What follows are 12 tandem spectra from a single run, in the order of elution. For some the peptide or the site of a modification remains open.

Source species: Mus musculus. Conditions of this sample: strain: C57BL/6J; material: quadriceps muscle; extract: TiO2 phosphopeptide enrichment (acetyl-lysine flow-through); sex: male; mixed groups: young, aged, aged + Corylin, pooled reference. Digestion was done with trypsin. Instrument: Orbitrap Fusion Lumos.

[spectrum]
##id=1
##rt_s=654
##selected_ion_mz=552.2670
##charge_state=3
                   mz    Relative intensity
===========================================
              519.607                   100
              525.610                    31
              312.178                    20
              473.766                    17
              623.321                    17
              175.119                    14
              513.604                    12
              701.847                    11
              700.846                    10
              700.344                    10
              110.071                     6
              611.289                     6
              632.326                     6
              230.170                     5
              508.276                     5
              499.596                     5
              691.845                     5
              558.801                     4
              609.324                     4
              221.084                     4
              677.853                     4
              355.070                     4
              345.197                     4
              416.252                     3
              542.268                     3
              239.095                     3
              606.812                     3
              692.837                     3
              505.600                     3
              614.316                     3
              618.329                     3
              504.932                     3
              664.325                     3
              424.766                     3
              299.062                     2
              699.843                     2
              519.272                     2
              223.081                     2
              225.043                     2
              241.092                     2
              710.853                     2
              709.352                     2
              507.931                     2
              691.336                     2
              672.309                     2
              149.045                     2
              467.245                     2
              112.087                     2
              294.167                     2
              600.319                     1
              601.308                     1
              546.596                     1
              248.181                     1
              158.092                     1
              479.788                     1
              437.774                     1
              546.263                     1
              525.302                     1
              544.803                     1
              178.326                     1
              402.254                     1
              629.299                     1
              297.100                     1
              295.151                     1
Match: (tmt)-DK(tmt)EDS(ph)TEHR 0.99
From protein: Histidine-rich calcium-binding protein (Hrc, Q9WVE4)
Fragment annotation:
* 175.119 = y1
* 312.178 = y2
* 542.268 = y4
* 345.197 = b1
* 416.252 = b3^2
* 473.766 = b4^2
* 672.309 = b7^2
* 158.092 = y1-NH3
* 294.167 = y2-H2O
* 295.151 = y2-NH3
* 611.289 = y5-H3PO4
* 606.812 = y8-H3PO4^2
* 508.276 = b5-H3PO4^2
* 558.801 = b6-H3PO4^2
* 623.321 = b7-H3PO4^2
* 691.845 = b8-H3PO4^2
* 519.607 = precursor-H3PO4^3
* 546.263 = precursor-H2O^3
* 110.071 = imm. H
* 112.087 = imm. R-NH3
* 230.170 = cleaved tag
* 546.596 = precursor-H2O^3 iso1

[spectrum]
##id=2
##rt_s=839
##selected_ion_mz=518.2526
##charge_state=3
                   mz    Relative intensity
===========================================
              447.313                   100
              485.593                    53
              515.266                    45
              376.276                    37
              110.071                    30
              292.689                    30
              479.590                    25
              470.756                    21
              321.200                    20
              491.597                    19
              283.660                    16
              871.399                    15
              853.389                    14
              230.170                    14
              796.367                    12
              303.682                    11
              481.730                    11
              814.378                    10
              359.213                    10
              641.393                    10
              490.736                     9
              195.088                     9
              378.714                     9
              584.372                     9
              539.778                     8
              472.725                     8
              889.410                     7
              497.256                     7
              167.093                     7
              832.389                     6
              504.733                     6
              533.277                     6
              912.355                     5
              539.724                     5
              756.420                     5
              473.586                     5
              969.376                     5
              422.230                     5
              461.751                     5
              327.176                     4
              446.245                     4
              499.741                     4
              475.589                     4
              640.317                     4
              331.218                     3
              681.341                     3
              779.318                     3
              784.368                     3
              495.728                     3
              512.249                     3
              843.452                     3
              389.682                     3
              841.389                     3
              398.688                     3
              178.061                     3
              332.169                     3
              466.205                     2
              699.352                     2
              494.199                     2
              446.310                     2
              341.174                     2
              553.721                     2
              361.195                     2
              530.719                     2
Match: (tmt)-ESSPS(ph)N(deam)GHAK(tmt) 0.90
From protein: Endonuclease/exonuclease/phosphatase family domain-containing protein 1 (Eepd1, Q3TGW2)
Fragment annotation:
* 376.276 = y1
* 447.313 = y2
* 584.372 = y3
* 292.689 = y3^2
* 641.393 = y4
* 321.200 = y4^2
* 756.420 = y5
* 378.714 = y5^2
* 359.213 = b1
* 446.245 = b2
* 533.277 = b3
* 912.355 = b6
* 969.376 = b7
* 553.721 = b8^2
* 461.751 = y7-H3PO4^2
* 515.266 = b3-H2O
* 699.352 = b5-H3PO4
* 779.318 = b5-H2O
* 814.378 = b6-H3PO4
* 871.399 = b7-H3PO4
* 504.733 = b8-H3PO4^2
* 331.218 = a1
* 485.593 = precursor-H3PO4^3
* 512.249 = precursor-H2O^3
* 167.093 = internal GH-CO
* 195.088 = internal GH
* 110.071 = imm. H
* 230.170 = cleaved tag

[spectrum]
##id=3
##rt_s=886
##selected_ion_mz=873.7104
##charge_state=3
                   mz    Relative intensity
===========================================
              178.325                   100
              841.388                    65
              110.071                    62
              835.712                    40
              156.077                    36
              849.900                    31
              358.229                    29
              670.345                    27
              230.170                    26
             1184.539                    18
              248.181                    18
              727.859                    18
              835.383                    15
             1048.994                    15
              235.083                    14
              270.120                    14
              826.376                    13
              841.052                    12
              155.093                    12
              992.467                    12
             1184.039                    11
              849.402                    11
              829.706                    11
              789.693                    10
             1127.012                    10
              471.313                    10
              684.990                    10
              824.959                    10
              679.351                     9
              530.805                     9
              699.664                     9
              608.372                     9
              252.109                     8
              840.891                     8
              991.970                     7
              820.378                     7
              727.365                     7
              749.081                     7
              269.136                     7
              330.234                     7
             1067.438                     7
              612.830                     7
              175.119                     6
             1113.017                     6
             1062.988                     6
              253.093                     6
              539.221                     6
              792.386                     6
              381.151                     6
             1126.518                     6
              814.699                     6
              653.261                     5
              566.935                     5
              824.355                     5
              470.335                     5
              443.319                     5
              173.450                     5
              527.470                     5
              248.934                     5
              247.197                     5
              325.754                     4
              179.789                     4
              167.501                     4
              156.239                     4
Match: (tmt)-QLHGHREHDNEDLGDS(ph)AENH 0.99
From protein: Histidine rich calcium binding protein (Hrc, G5E8J6)
Fragment annotation:
* 156.077 = y1
* 270.120 = y2
* 358.229 = b1
* 471.313 = b2
* 608.372 = b3
* 612.830 = b8^2
* 670.345 = b9^2
* 727.365 = b10^2
* 849.402 = b12^2
* 991.970 = b15^2
* 252.109 = y2-H2O
* 253.093 = y2-NH3
* 381.151 = y3-H2O
* 539.221 = y5-H3PO4
* 824.355 = y8-H3PO4
* 840.891 = b12-NH3^2
* 1126.518 = b18-H3PO4^2
* 330.234 = a1
* 443.319 = a2
* 841.052 = precursor-H3PO4^3
* 110.071 = imm. H
* 230.170 = cleaved tag
* 992.467 = b15^2 iso1
* 1127.012 = b18-H3PO4^2 iso1

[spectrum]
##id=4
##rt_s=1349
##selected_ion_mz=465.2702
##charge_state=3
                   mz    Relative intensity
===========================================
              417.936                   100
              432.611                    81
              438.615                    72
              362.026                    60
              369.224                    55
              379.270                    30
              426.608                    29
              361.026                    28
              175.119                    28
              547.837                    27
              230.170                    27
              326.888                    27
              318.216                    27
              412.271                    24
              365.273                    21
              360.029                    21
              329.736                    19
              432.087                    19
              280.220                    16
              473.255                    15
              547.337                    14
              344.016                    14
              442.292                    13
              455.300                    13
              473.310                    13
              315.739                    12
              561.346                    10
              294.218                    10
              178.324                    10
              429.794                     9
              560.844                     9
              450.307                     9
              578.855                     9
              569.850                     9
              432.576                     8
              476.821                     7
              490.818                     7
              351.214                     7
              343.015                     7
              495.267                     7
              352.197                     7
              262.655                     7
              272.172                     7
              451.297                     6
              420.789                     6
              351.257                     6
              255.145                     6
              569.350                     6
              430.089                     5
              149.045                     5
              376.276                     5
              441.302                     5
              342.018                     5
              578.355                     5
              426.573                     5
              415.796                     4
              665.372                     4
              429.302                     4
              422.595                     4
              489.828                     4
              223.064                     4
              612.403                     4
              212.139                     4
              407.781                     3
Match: (tmt)-K(tmt)AVTS(ph)PPR 0.90 / (tmt)-K(tmt)AVT(ph)SPPR 0.10
Same sequence; the site is what is uncertain.
From protein: Titin (Ttn, A2ASS6)
Fragment annotation, taking the likeliest candidate:
* 175.119 = y1
* 272.172 = y2
* 369.224 = y3
* 294.218 = b1^2
* 329.736 = b2^2
* 379.270 = b3^2
* 429.794 = b4^2
* 255.145 = y2-NH3
* 351.214 = y3-H2O
* 352.197 = y3-NH3
* 420.789 = b4-H2O^2
* 432.611 = precursor-H3PO4^3
* 230.170 = cleaved tag

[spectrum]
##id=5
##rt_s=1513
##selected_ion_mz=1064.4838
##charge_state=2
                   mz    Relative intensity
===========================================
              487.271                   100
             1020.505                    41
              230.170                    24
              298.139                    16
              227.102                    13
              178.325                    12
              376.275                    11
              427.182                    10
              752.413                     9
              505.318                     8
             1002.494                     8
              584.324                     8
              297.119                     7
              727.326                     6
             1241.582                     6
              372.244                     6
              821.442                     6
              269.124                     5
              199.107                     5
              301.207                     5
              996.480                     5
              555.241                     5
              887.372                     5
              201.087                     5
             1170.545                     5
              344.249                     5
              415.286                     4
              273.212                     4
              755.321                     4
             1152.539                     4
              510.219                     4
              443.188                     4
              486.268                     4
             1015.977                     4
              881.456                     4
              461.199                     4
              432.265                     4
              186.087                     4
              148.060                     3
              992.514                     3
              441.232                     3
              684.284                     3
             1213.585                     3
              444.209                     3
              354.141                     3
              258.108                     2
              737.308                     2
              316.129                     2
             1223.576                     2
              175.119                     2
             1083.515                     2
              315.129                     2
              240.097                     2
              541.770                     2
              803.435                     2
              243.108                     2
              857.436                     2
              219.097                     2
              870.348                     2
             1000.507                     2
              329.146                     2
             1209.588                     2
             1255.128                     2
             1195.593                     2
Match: (tmt)-AADPPAEN(deam)SSAPEAEQGGAE 0.99
From protein: Y-box-binding protein 1 (Ybx1, P62960)
Fragment annotation:
* 148.060 = y1
* 219.097 = y2
* 461.199 = y5
* 887.372 = y9
* 301.207 = b1
* 372.244 = b2
* 487.271 = b3
* 584.324 = b4
* 752.413 = b6
* 881.456 = b7
* 996.480 = b8
* 1083.515 = b9
* 1170.545 = b10
* 1241.582 = b11
* 201.087 = y2-H2O
* 258.108 = y3-H2O
* 315.129 = y4-H2O
* 443.188 = y5-H2O
* 870.348 = y9-NH3
* 1152.539 = b10-H2O
* 1223.576 = b11-H2O
* 273.212 = a1
* 344.249 = a2
* 1213.585 = a11
* 186.087 = internal QG
* 199.107 = internal PE-CO
* 227.102 = internal PE
* 243.108 = internal QGG
* 298.139 = internal PAE
* 329.146 = internal AEQ
* 427.182 = internal PEAE
* 510.219 = internal PPAEN(deam)
* 555.241 = internal PEAEQ
* 230.170 = cleaved tag

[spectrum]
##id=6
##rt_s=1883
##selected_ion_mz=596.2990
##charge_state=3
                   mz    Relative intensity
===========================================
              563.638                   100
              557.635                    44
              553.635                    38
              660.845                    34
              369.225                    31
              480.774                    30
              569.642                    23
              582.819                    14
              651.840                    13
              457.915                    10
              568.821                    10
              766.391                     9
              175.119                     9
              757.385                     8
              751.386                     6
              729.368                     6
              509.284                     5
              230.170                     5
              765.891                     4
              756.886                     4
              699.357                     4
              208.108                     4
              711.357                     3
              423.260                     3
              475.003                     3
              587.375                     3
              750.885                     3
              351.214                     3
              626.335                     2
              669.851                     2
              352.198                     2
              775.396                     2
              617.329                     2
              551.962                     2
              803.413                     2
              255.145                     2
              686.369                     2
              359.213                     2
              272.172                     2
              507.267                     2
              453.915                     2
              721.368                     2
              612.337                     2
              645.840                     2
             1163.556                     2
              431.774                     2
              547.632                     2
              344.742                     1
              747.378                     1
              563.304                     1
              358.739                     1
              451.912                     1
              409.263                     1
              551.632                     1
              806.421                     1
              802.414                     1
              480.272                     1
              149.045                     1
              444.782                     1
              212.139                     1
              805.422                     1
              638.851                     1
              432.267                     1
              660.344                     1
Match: (tmt)-EK(tmt)EN(deam)GFS(ph)SPPR 0.85
From protein: DNA topoisomerase 1 (Top1, Q04750)
Fragment annotation:
* 175.119 = y1
* 272.172 = y2
* 369.225 = y3
* 359.213 = b1
* 358.739 = b2^2
* 423.260 = b3^2
* 480.774 = b4^2
* 509.284 = b5^2
* 582.819 = b6^2
* 255.145 = y2-NH3
* 351.214 = y3-H2O
* 352.198 = y3-NH3
* 729.368 = y7-H3PO4
* 617.329 = b7-H3PO4^2
* 660.845 = b8-H3PO4^2
* 563.638 = precursor-H3PO4^3
* 230.170 = cleaved tag

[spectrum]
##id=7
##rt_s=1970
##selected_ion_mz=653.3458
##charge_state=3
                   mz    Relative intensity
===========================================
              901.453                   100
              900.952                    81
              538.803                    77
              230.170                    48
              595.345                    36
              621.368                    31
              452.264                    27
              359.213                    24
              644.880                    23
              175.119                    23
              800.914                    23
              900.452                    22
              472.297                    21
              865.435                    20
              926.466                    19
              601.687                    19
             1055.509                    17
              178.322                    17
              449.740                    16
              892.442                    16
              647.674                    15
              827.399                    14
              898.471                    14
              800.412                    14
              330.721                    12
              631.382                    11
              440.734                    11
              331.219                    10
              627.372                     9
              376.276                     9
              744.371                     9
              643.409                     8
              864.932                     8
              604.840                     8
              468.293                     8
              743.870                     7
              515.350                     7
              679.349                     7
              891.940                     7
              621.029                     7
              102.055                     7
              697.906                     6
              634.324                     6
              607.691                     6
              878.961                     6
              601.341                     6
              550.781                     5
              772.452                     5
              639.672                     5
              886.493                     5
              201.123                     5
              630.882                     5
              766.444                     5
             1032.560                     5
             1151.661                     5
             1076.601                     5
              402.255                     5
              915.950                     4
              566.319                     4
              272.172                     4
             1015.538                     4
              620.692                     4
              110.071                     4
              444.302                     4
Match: (tmt)-ELEN(-nh3)EVENEQK(tmt)R 0.75
Fragment annotation:
* 175.119 = y1
* 330.721 = y3^2
* 452.264 = y5^2
* 1032.560 = y6
* 566.319 = y7^2
* 679.349 = y9^2
* 743.870 = y10^2
* 800.412 = y11^2
* 359.213 = b1
* 472.297 = b2
* 601.341 = b3
* 827.399 = b5
* 926.466 = b6
* 1055.509 = b7
* 515.350 = y2-NH3
* 643.409 = y3-NH3
* 772.452 = y4-NH3
* 886.493 = y5-NH3
* 1015.538 = y6-NH3
* 331.219 = a1
* 444.302 = a2
* 898.471 = a6
* 647.674 = precursor-NH3^3
* 102.055 = imm. E
* 230.170 = cleaved tag
* 744.371 = y10^2 iso1
* 800.914 = y11^2 iso1

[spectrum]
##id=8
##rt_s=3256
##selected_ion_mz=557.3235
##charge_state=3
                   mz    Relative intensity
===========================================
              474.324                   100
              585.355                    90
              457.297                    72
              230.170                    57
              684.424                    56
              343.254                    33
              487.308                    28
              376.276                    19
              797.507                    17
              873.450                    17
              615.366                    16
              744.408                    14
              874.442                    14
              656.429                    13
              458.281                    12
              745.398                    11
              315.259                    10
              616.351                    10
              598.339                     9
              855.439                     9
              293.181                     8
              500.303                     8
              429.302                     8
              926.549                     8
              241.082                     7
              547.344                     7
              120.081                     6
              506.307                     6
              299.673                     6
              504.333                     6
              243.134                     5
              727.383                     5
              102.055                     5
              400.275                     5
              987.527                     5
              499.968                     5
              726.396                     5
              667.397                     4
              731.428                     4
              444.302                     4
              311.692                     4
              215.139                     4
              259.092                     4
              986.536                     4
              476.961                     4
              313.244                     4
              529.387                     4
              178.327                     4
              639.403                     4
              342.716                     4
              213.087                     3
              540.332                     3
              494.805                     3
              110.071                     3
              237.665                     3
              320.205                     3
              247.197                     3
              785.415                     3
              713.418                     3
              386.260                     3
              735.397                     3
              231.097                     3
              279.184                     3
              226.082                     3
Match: (tmt)-LNQVLEEE(-h2o)QK(tmt) 0.80 / (tmt)-LNQVLEE(-h2o)EQK(tmt) 0.10
Same sequence; the site is what is uncertain.
From protein: Ubiquinone biosynthesis protein COQ9, mitochondrial (Coq9, Q8K1Z0)
Fragment annotation, taking the likeliest candidate:
* 376.276 = y1
* 504.333 = y2
* 615.366 = y3
* 744.408 = y4
* 873.450 = y5
* 986.536 = y6
* 343.254 = b1
* 457.297 = b2
* 585.355 = b3
* 684.424 = b4
* 797.507 = b5
* 926.549 = b6
* 487.308 = y2-NH3
* 598.339 = y3-NH3
* 299.673 = y3-NH3^2
* 726.396 = y4-H2O
* 727.383 = y4-NH3
* 855.439 = y5-H2O
* 667.397 = b4-NH3
* 315.259 = a1
* 429.302 = a2
* 656.429 = a4
* 213.087 = internal EE(-h2o)-CO
* 215.139 = internal LE-CO
* 231.097 = internal EE-CO
* 241.082 = internal EE(-h2o)
* 243.134 = internal LE
* 259.092 = internal EE
* 102.055 = imm. E
* 230.170 = cleaved tag

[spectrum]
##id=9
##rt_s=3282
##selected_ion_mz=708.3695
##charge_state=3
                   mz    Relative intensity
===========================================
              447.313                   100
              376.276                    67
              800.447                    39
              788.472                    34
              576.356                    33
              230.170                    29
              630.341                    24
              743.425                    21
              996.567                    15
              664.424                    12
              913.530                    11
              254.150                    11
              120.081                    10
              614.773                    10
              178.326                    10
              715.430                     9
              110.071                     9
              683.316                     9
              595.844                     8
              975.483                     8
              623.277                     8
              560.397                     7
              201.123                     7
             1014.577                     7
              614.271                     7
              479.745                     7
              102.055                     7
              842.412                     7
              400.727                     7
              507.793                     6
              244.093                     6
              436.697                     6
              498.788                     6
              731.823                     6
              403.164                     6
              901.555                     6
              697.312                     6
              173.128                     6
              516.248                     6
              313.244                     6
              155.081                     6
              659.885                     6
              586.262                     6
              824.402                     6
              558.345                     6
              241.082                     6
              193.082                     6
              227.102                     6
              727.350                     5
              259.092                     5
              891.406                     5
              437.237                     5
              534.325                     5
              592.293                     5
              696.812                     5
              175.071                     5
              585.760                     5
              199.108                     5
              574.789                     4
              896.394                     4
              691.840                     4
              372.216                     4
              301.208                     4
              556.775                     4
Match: (tmt)-GAGTGGLGLTVEGPC(mmts)EAK(tmt) at M+2 0.90
Fragment annotation:
* 376.276 = y1
* 447.313 = y2
* 576.356 = y3
* 630.341 = b6
* 743.425 = b7
* 800.447 = b8
* 913.530 = b9
* 1014.577 = b10
* 558.345 = y3-H2O
* 996.567 = b10-H2O
* 715.430 = a7
* 155.081 = internal GP
* 173.128 = internal TV-CO
* 201.123 = internal TV
* 102.055 = imm. E
* 230.170 = cleaved tag

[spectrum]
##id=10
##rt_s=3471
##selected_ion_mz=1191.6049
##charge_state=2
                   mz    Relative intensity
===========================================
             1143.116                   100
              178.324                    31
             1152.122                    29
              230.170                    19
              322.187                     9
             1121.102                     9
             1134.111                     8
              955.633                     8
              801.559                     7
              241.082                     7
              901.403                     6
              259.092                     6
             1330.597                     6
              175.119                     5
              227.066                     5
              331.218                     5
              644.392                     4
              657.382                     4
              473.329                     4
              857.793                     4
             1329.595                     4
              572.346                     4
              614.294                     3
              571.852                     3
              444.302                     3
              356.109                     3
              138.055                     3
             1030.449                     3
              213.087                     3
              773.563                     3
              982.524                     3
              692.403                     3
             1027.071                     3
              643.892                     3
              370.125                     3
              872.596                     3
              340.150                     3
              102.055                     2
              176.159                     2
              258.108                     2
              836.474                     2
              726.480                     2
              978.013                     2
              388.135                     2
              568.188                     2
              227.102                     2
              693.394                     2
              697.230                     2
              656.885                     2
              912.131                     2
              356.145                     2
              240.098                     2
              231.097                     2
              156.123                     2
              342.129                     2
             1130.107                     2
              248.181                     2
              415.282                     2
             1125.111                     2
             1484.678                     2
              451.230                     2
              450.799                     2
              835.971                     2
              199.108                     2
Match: (tmt)-TLK(tmt)AT(ph)GLQ(deam)EGTEYEFR 0.90
From protein: Titin (Ttn, A2ASS6)
Fragment annotation:
* 175.119 = y1
* 322.187 = y2
* 451.230 = y3
* 614.294 = y4
* 901.403 = y7
* 1030.449 = y8
* 1329.595 = y11
* 331.218 = b1
* 444.302 = b2
* 801.559 = b3
* 872.596 = b4
* 955.633 = b5-H3PO4
* 835.971 = b12-H3PO4^2
* 773.563 = a3
* 102.055 = imm. E
* 230.170 = cleaved tag
* 836.474 = b12-H3PO4^2 iso1
* 1330.597 = y11 iso1

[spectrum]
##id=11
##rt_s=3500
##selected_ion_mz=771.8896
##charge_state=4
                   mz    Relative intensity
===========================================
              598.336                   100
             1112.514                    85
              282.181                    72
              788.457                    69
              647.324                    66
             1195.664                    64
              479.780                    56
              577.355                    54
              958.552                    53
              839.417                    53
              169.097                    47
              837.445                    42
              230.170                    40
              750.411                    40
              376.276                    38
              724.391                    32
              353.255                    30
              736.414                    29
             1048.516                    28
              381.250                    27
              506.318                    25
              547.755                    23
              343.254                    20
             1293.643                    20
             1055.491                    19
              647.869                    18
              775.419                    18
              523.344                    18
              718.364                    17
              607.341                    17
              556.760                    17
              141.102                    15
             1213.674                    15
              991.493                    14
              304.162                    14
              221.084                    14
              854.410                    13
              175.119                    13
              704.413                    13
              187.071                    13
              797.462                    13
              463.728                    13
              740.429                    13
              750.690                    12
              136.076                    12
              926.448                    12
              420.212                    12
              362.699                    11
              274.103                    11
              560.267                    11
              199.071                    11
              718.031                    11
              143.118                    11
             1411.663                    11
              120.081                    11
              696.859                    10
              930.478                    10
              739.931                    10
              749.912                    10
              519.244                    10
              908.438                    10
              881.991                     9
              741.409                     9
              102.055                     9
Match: (tmt)-IYAM(ox)N(deam)SEGLGEPALVPGT(ph)PK(tmt)AEER 0.90
From protein: Titin (Ttn, A2ASS6)
Fragment annotation:
* 175.119 = y1
* 304.162 = y2
* 958.552 = y6
* 479.780 = y6^2
* 1293.643 = y9
* 647.324 = y9^2
* 696.859 = y10^2
* 837.445 = y13^2
* 930.478 = y15^2
* 343.254 = b1
* 506.318 = b2
* 577.355 = b3
* 724.391 = b4
* 839.417 = b5
* 926.448 = b6
* 1055.491 = b7
* 1112.514 = b8
* 1411.663 = b11
* 1195.664 = y9-H3PO4
* 598.336 = y9-H3PO4^2
* 647.869 = y10-H3PO4^2
* 704.413 = y11-H3PO4^2
* 739.931 = y12-H3PO4^2
* 788.457 = y13-H3PO4^2
* 775.419 = b5-CH4SO
* 908.438 = b6-H2O
* 991.493 = b7-CH4SO
* 1048.516 = b8-CH4SO
* 141.102 = internal PA-CO
* 169.097 = internal PA
* 187.071 = internal EG
* 274.103 = internal SEG
* 282.181 = internal PAL
* 381.250 = internal PALV
* 102.055 = imm. E
* 136.076 = imm. Y
* 230.170 = cleaved tag
* 740.429 = y12-H3PO4^2 iso1

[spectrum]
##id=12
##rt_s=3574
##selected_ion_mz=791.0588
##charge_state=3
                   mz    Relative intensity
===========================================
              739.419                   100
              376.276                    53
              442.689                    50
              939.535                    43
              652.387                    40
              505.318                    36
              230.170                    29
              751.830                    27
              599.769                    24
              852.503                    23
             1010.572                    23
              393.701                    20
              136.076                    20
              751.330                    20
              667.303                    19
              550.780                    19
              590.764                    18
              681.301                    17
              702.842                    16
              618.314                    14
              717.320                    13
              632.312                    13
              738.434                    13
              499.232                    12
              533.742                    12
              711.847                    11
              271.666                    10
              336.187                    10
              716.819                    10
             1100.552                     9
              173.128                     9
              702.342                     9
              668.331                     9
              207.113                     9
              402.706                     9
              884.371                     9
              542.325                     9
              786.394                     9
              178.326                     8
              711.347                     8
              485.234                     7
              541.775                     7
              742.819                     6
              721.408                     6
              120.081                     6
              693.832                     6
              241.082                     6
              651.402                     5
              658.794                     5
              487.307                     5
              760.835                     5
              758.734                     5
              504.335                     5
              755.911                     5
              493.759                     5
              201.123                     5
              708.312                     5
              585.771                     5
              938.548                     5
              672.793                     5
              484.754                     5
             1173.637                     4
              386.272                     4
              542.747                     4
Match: (tmt)-RS(ph)SEDLSNYASISFQ(deam)K(tmt) 0.90
From protein: Insulin receptor substrate 1 (Irs1, P35569)
Fragment annotation:
* 376.276 = y1
* 505.318 = y2
* 652.387 = y3
* 739.419 = y4
* 852.503 = y5
* 939.535 = y6
* 1010.572 = y7
* 1173.637 = y8
* 386.272 = b1
* 884.371 = b5
* 442.689 = b5^2
* 499.232 = b6^2
* 542.747 = b7^2
* 599.769 = b8^2
* 681.301 = b9^2
* 716.819 = b10^2
* 487.307 = y2-H2O
* 721.408 = y4-H2O
* 542.325 = b3-H3PO4
* 271.666 = b3-H3PO4^2
* 751.330 = b4-H2O
* 336.187 = b4-H3PO4^2
* 786.394 = b5-H3PO4
* 393.701 = b5-H3PO4^2
* 493.759 = b7-H3PO4^2
* 533.742 = b7-H2O^2
* 1100.552 = b8-H3PO4
* 550.780 = b8-H3PO4^2
* 590.764 = b8-H2O^2
* 632.312 = b9-H3PO4^2
* 672.793 = b9-NH3^2
* 708.312 = b10-NH3^2
* 711.347 = b11-H3PO4^2
* 173.128 = internal LS-CO
* 201.123 = internal LS
* 120.081 = imm. F
* 136.076 = imm. Y
* 230.170 = cleaved tag
* 711.847 = b11-H3PO4^2 iso1
* 717.320 = b10^2 iso1